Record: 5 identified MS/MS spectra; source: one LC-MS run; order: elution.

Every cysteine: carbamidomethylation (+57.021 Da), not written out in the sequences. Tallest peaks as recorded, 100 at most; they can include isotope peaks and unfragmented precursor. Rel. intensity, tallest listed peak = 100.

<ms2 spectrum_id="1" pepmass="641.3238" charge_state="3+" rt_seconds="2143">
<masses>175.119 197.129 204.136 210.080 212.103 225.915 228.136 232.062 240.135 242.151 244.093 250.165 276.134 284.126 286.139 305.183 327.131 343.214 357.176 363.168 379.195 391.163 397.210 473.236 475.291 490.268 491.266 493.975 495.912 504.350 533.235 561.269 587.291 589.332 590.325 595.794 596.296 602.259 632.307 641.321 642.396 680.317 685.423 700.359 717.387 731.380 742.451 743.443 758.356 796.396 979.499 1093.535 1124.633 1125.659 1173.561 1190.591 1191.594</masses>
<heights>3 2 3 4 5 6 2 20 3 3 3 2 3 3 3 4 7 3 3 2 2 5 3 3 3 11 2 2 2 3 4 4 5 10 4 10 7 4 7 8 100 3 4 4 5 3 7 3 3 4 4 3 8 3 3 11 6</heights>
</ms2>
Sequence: AAVDAGFVPNDFQVGQTGK at M+1, very high, 99%
Modified residues: none
Labelled peaks: 204.136 [y2+], 242.151 [b3+], 244.093 [int. DAG], 276.134 [int. AGF], 286.139 [int. AVD], 305.183 [y3+], 327.131 [int. PND], 357.176 [b4+], 391.163 [int. DFQ], 473.236 [y5-NH3+], 490.268 [y5+], 587.291 [y11-NH3++], 589.332 [y6+], 595.794 [y11++], 596.296 [y11++ M+1], 602.259 [int. PNDFQ], 632.307 [b7+], 700.359 [y7-NH3+], 717.387 [y7+], 731.380 [b8+], 979.499 [y9+], 1093.535 [y10+], 1173.561 [y11-NH3+], 1190.591 [y11+], 1191.594 [y11+ M+1]

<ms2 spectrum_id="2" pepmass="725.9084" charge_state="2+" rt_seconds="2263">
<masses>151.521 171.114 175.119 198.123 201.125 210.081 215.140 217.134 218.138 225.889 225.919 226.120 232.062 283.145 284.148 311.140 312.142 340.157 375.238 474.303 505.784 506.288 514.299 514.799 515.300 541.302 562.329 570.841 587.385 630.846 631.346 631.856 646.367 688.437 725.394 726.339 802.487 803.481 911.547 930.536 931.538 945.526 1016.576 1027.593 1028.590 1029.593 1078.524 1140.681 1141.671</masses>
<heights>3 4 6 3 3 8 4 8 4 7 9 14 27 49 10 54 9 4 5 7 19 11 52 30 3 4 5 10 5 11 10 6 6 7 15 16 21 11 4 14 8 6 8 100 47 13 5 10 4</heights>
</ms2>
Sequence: YFLPQNTIVTVR, very high, 99%
Modified residues: none
Labelled peaks: 175.119 [y1+], 198.123 [int. PQ-CO], 201.125 [int. VT], 215.140 [int. TI], 226.120 [int. PQ], 283.145 [a2+], 284.148 [a2+ M+1], 311.140 [b2+], 312.142 [b2+ M+1], 375.238 [y3+], 474.303 [y4+], 505.784 [y9-NH3++], 506.288 [y9-NH3++ M+1], 514.299 [y9++], 514.799 [y9++ M+1], 515.300 [y9++ M+2], 562.329 [y10-NH3++], 570.841 [y10++], 587.385 [y5+], 688.437 [y6+], 802.487 [y7+], 930.536 [y8+], 931.538 [y8+ M+1], 1027.593 [y9+], 1028.590 [y9+ M+1], 1029.593 [y9+ M+2], 1140.681 [y10+]

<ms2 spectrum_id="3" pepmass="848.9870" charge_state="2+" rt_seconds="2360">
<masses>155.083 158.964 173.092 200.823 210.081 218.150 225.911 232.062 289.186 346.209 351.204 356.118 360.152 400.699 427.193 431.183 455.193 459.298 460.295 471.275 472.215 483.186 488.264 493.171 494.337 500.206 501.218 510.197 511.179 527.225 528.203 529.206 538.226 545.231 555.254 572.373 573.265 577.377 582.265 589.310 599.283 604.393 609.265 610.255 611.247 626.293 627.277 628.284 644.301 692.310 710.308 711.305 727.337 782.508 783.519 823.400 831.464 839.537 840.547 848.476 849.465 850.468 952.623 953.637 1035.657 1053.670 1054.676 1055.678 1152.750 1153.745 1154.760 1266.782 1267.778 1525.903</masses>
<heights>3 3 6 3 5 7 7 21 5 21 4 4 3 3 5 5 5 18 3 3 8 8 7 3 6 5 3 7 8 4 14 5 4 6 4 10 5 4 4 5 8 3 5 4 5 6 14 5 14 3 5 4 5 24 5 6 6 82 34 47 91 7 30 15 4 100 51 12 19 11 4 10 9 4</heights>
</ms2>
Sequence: ATSGNNVTIGPILLGAAK, very high, 99%
Modified residues: none
Labelled peaks: 155.083 [b2-H2O+], 173.092 [b2+], 218.150 [y2+], 289.186 [y3+], 346.209 [y4+], 360.152 [int. TSGN], 459.298 [y5+], 494.337 [int. PILLG], 527.225 [b6-H2O+], 528.203 [b6-NH3+], 529.206 [b6-NH3+ M+1], 545.231 [b6+], 572.373 [y6+], 626.293 [b7-H2O+], 627.277 [b7-NH3+], 628.284 [b7-NH3+ M+1], 644.301 [b7+], 727.337 [b8-H2O+], 782.508 [y8+], 839.537 [y9+], 840.547 [y9+ M+1], 952.623 [y10+], 1035.657 [y11-H2O+], 1053.670 [y11+], 1054.676 [y11+ M+1], 1055.678 [y11+ M+2], 1152.750 [y12+], 1153.745 [y12+ M+1], 1266.782 [y13+], 1267.778 [y13+ M+1]

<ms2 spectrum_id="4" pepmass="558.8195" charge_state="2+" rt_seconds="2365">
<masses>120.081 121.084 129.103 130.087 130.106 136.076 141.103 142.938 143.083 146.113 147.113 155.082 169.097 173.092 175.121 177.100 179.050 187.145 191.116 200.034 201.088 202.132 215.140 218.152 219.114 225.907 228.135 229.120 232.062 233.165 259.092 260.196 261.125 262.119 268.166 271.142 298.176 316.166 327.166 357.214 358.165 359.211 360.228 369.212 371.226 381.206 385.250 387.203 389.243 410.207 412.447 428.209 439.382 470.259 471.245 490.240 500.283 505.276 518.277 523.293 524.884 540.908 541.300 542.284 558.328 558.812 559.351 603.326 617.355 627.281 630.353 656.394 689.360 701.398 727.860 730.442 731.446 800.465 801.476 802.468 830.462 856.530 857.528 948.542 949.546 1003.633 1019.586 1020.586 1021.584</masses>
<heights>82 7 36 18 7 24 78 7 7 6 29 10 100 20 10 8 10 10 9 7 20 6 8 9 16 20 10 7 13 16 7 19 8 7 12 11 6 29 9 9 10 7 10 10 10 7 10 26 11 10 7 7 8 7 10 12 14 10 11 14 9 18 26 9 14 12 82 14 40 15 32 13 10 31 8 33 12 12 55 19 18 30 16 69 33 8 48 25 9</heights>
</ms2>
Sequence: PAFAIVEELK, very high, 99%
Modified residues: none
Labelled peaks: 120.081 [immonium F], 121.084 [immonium F M+1], 129.103 [y1-H2O+], 130.087 [y1-NH3+], 130.106 [y1-H2O+ M+1], 141.103 [a2+], 147.113 [y1+], 169.097 [b2+], 191.116 [int. AF-CO], 219.114 [int. AF], 229.120 [int. VE], 259.092 [int. EE], 260.196 [y2+], 316.166 [b3+], 357.214 [y6-NH3++], 359.211 [a4+], 371.226 [y3-H2O+], 387.203 [b4+], 389.243 [y3+], 471.245 [int. IVEE], 500.283 [b5+], 518.277 [y4+], 617.355 [y5+], 730.442 [y6+], 731.446 [y6+ M+1], 801.476 [y7+], 948.542 [y8+], 949.546 [y8+ M+1], 1019.586 [y9+], 1020.586 [y9+ M+1], 1021.584 [y9+ M+2]

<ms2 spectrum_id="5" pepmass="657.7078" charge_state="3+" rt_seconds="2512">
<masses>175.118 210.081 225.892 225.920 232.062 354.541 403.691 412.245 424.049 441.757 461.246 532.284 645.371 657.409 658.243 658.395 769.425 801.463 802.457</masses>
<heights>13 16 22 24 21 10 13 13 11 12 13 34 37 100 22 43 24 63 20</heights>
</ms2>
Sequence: KDGQIINISSIGVLANATR at M+1, high, 90%
Modified residues: none
Labelled peaks: 175.118 [y1+], 441.757 [b8++], 461.246 [y4+], 532.284 [y5+], 645.371 [y6+], 769.425 [b7+], 801.463 [y8+]

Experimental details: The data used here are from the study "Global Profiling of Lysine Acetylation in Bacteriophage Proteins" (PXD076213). The peptides come from proteins digested with trypsin. Setup: Q Exactive HF, HCD.